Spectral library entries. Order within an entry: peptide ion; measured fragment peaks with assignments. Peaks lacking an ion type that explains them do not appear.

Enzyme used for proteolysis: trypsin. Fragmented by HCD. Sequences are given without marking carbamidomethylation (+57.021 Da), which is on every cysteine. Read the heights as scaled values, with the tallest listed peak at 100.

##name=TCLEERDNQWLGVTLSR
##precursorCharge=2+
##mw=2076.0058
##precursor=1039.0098
{112.087, 9} [imm. R-17],
{158.092, 17} [y1-17],
{159.091, 10} [imm. W],
{175.119, 90} [y1],
{201.123, 9} [VT internal],
{245.124, 45} [y2-17],
{262.086, 47} [b2],
{262.151, 37} [y2],
{358.209, 10} [y3-17],
{375.170, 9} [b3],
{375.234, 11} [y3],
{459.256, 24} [y4-17],
{476.282, 49} [y4],
{504.211, 18} [b4],
{632.373, 75} [y6],
{722.886, 64} [y12(2+)],
{745.455, 48} [y7],
{787.407, 90} [y13(2+)],
{789.353, 10} [b6],
{904.382, 100} [b7],
{908.468, 8} [y15(2+)],
{931.533, 26} [y8],
{988.489, 8} [y16(2+)],
{1030.004, 86} [p-18(2+)],
{1059.589, 10} [y9],
{1146.490, 25} [b9],
{1156.614, 7} [y10-17],
{1173.634, 97} [y10],
{1288.662, 41} [y11],
{1332.566, 22} [b10],
{1445.651, 33} [b11],
{1556.769, 7} [y13-17],
{1601.735, 10} [b13],
{1602.744, 14} [b13 13C],
{1902.902, 10} [b16]
END
Reliability: high